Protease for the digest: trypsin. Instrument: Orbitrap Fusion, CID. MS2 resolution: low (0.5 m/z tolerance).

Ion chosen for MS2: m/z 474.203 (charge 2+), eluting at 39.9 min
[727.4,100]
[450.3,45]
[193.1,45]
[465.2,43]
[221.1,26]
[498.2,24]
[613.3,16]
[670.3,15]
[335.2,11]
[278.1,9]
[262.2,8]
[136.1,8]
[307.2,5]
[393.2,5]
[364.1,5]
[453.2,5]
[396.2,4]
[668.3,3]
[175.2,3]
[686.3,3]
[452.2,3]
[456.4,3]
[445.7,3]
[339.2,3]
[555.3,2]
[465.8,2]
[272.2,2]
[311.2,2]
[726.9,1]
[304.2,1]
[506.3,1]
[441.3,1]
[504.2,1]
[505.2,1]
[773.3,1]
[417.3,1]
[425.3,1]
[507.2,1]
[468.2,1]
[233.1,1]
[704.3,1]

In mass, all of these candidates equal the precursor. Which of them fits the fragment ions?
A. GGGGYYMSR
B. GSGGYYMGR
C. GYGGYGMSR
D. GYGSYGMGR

Candidate C, GYGGYGMSR.

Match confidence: 0.99
Fragment assignments:
175.2 → y1
262.2 → y2
393.2 → y3
450.3 → y4
613.3 → y5
670.3 → y6
727.4 → y7
364.1 → y7++
445.7 → y8++
221.1 → b2
278.1 → b3
335.2 → b4
498.2 → b5
555.3 → b6
686.3 → b7
773.3 → b8
668.3 → b7-H2O
193.1 → a2
465.2 → p-H2O++
136.1 → immonium Y